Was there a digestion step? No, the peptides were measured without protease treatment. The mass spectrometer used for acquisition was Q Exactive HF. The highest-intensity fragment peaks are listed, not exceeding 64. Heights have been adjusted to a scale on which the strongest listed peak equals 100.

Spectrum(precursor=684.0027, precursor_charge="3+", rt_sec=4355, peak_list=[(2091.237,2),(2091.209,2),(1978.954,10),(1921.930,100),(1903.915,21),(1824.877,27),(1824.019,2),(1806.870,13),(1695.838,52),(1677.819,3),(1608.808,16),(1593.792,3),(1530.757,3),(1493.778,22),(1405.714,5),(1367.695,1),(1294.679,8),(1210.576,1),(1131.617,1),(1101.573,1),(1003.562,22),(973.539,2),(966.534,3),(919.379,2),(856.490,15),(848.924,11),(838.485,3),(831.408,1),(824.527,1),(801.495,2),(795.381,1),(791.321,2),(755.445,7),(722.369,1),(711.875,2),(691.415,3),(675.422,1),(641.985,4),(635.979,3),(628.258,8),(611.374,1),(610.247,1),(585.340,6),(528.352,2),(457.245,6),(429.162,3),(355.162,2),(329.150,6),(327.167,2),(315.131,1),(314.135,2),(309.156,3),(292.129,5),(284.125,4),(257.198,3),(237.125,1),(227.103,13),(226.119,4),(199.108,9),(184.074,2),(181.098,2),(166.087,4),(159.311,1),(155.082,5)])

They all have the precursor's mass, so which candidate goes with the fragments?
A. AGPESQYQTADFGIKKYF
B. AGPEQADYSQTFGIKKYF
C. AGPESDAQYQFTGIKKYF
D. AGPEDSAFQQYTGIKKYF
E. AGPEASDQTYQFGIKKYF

C - AGPESDAQYQFTGIKKYF.

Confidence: 0.99
Explained peaks: 155.082: internal GP | 166.087: y1+ | 199.108: internal PE-CO | 226.119: b3+ | 227.103: internal PE | 257.198: internal KK | 284.125: internal GPE | 292.129: internal QY | 314.135: internal PES | 315.131: internal DAQ | 327.167: a4+ | 329.150: y2+ | 355.162: b4+ | 429.162: internal PESD | 457.245: y3+ | 585.340: y4+ | 610.247: b7-H2O+ | 628.258: b7+ | 711.875: y11++ | 755.445: y6+ | 838.485: y7-H2O+ | 856.490: y7+ | 919.379: b9+ | 1003.562: y8+ | 1131.617: y9+ | 1294.679: y10+ | 1405.714: y11-NH3+ | 1493.778: y12+ | 1608.808: y13+ | 1677.819: y14-H2O+ | 1695.838: y14+ | 1806.870: y15-H2O+ | 1824.877: y15+ | 1903.915: y16-H2O+ | 1921.930: y16+ | 1978.954: y17+